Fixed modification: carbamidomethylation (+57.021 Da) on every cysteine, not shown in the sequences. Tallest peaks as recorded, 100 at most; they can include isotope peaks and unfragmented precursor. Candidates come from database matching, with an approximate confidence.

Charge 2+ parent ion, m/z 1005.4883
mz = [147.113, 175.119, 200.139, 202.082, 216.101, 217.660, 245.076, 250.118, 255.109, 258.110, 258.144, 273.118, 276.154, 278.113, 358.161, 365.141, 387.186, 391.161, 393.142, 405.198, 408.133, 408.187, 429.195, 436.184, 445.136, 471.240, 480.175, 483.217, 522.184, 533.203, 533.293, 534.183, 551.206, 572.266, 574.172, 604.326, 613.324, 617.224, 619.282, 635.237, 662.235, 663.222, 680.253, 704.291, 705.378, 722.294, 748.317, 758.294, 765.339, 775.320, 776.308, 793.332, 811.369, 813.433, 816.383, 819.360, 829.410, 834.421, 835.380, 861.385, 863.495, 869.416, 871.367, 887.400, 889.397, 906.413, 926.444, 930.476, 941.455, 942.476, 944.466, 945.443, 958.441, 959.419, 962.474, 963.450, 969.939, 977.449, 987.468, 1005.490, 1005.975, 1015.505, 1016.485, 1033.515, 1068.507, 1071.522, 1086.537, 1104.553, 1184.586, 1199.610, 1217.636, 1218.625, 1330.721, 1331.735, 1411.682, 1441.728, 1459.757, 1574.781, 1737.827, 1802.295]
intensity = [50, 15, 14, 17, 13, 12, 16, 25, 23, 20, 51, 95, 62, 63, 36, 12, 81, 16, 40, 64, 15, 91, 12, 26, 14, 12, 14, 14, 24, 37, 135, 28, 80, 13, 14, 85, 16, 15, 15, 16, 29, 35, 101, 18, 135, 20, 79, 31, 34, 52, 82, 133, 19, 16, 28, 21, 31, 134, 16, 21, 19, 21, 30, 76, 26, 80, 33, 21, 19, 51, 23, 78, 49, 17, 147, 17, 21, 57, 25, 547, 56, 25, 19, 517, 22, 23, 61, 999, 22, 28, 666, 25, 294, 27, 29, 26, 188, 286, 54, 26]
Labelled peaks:
147.113: y1 +K
276.154: y2 +E
405.198: y3 +E
533.293: y4 +K
604.326: y5 +A
705.378: y6 +T
834.421: y7 +E
962.474: y8 +Q
1033.515: y9 +A
1104.553: y10 +A
1217.636: y11 +L
1330.721: y12 +L
1459.757: y13 +E
1574.781: y14 +D
1737.827: y15 +Y
869.416: y15(2+)
926.444: y16(2+) +N
273.118: b3 +ASN
436.184: b4 +Y
551.206: b5 +D
680.253: b6 +E
793.332: b7 +L
906.413: b8 +L
977.449: b9 +A
258.144: y2-18
387.186: y3-18
944.466: y8-18
945.443: y8-17
1015.505: y9-18
1016.485: y9-17
1086.537: y10-18
1199.610: y11-18
1441.728: y13-18
255.109: b3-18
533.203: b5-18
534.183: b5-17
662.235: b6-18
663.222: b6-17
775.320: b7-18
776.308: b7-17
889.397: b8-17
408.187: a4
765.339: a7
1005.490: parent(2+)
200.139: internal AK
202.082: internal SN
245.076: internal DE
250.118: internal NY-28
278.113: internal NY
358.161: internal DEL
393.142: internal NYD
471.240: internal DELL
522.184: internal NYDE
1331.735: y12 iso1
Ranked matches:
  ASNYDELLAAQETAKEEK [99%]
Modified residues: none
Theoretical neutral mass: 2008.9589 Da
Share of listed intensity explained: 85%
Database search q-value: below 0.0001
Residues whose order the peaks leave open: A1-S2

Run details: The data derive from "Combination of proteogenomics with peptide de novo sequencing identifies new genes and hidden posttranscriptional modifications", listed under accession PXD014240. The sample comes from Sordaria macrospora. Conditions of this sample: strain: R19027 (wild type); genotype: wild type; genome: PRJNA391581; material: mycelium; time: 7 days; medium: BMM liquid medium; method: trypsin digestion, pH 8. Proteins were proteolysed with trypsin.